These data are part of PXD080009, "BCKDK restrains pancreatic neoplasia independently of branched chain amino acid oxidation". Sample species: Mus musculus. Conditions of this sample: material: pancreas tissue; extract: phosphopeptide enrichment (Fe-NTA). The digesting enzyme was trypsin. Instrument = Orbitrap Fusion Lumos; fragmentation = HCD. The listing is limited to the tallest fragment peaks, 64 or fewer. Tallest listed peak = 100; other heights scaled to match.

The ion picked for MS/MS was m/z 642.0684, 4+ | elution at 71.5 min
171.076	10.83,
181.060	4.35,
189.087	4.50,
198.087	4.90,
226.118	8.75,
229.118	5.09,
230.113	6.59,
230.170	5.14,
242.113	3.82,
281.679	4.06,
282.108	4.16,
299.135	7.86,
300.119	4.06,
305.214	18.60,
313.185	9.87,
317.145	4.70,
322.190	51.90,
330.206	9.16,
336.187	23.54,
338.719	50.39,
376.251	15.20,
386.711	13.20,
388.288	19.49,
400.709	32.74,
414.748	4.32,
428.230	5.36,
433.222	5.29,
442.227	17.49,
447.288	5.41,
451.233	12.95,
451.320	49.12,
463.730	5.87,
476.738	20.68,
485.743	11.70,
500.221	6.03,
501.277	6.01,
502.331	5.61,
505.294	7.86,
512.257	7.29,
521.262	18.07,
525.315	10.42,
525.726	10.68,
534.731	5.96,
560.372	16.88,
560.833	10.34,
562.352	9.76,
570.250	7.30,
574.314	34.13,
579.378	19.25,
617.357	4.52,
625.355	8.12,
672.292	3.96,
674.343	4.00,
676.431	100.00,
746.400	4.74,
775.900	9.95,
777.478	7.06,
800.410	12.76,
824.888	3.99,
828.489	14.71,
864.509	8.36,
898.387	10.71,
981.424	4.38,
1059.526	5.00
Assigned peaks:
171.076 → int. TS-H2O
189.087 → int. TS
226.118 → int. PQ
229.118 → int. VE
230.113 → int. TQ
281.679 → y(2)-NH3++
299.135 → int. STQ-H2O
305.214 → intact tag
317.145 → int. STQ
330.206 → y(3)-NH3++
338.719 → y(3)++
376.251 → b(1)+
451.320 → y(1)+
505.294 → b(2)+
562.352 → y(2)-NH3+
574.314 → b(3)-H3PO4+
579.378 → y(2)+
672.292 → b(3)+
676.431 → y(3)+
777.478 → y(4)+
800.410 → b(5)-H3PO4+
864.509 → y(5)+
898.387 → b(5)+
981.424 → b(6)-H2O+
1059.526 → b(8)-H3PO4+
Sequences that fit:
  [TMTpro]-AES[Phospho]PETSAVESTQSTPQK[TMTpro] [99%]
Modified residues: a TMTpro tag on the N-terminus, phosphorylation on S3 and a TMTpro tag on K18; Theoretical neutral mass: 2564.2504 Da; Mass error: -2.3 ppm; Share of listed intensity explained: 50%; Cleavages seen: 9 of 17; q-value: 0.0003; Taxon: Mus musculus; Neutral mass: 2564.244 Da